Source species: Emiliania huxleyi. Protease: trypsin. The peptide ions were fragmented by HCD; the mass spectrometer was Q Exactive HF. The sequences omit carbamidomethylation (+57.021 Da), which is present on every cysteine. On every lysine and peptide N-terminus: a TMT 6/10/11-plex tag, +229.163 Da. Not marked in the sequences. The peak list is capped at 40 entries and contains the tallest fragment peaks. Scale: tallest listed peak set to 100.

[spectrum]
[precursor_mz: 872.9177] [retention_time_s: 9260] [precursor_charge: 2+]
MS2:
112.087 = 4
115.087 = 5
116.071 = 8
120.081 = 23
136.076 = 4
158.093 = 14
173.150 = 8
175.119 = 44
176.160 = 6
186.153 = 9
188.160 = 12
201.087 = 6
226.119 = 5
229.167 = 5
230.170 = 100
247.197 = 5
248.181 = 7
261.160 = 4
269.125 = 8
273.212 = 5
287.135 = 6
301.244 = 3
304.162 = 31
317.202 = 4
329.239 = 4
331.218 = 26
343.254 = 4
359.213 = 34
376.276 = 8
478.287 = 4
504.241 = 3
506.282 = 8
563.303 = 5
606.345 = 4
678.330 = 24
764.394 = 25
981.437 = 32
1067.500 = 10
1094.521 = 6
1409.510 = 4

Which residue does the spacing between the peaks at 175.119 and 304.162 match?
The gap equals 129.043 and corresponds to glutamate (E), which has a residue mass of 129.043.

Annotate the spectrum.
y1 +R 175.119, y2 +E 304.162, y4 +AE 504.241, y6 +LF 764.394, y9 +STD 1067.500, b1 +E 359.213, b2 +F 506.282, b3 +G 563.303, b4 +D 678.330, b7 +STD 981.437, b8 +L 1094.521, y1-NH3 158.093, y2-NH3 287.135, a1 331.218, a2 478.287, int AE 201.087, int LF 261.160, R-NH3 immonium 112.087, F immonium 120.081, intact tag 230.170

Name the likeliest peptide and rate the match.
EFGDSTDLFAEER
Certainty: secure, 99%

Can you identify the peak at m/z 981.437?
The signal at m/z 981.437 is annotated b7: the first 7 residues (EFGDSTD), charge 1+.

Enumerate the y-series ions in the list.
y1, y2, y4, y6 and y9.

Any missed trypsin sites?
No site was missed.

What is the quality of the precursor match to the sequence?
Theory gives m/z 872.9150; the error is then +3.1 ppm.